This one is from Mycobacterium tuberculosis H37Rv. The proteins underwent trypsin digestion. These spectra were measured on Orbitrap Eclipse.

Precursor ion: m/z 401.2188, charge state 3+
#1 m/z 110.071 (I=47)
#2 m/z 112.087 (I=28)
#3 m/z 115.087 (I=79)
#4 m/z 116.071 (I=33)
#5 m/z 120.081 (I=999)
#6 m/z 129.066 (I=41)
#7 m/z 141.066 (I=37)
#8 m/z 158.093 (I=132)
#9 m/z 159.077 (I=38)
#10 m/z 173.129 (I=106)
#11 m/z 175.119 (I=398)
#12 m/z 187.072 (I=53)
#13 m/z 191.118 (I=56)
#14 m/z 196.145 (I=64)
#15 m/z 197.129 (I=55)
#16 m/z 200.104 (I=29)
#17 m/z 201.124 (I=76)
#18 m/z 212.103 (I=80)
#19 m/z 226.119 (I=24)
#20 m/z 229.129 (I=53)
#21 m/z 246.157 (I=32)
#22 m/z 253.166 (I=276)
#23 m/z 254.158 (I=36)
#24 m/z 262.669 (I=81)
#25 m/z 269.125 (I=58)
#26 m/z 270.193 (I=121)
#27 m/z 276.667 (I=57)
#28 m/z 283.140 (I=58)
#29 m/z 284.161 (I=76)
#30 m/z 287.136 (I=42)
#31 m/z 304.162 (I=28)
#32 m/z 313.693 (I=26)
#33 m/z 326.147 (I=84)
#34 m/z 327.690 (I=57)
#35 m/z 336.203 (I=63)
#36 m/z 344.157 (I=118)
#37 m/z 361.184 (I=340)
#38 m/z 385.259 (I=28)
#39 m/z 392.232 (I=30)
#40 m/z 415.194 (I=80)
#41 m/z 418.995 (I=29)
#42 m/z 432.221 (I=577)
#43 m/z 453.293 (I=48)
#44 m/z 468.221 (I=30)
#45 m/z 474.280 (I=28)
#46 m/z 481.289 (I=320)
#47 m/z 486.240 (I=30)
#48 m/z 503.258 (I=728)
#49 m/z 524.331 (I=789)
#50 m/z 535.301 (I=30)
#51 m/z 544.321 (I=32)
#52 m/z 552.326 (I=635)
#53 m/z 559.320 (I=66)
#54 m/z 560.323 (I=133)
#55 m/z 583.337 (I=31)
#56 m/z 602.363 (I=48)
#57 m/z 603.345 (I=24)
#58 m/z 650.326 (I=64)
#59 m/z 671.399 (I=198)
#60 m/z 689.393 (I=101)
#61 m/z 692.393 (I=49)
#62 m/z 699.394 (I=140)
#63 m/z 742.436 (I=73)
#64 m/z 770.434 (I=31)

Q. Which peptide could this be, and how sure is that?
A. LRPNAFAAGER
Assignment confidence: 99%

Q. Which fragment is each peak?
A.
  112.087 immonium R-17
  120.081 immonium F
  129.066 internal AG
  158.093 y1-17
  159.077 internal GE-28
  175.119 y1
  187.072 internal GE
  200.104 internal AAG
  212.103 internal PN
  253.166 b2-17
  270.193 b2
  276.667 b5^2+
  283.140 internal PNA
  287.136 y2-17
  304.162 y2
  344.157 y3-17
  361.184 y3
  415.194 y4-17
  432.221 y4
  453.293 a4
  481.289 b4
  503.258 y5
  524.331 a5
  535.301 b5-17
  552.326 b5
  650.326 y6
  671.399 a6
  699.394 b6
  742.436 a7
  770.434 b7

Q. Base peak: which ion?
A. The ion observed at m/z 120.081 is immonium F. It represents the immonium ion of phenylalanine.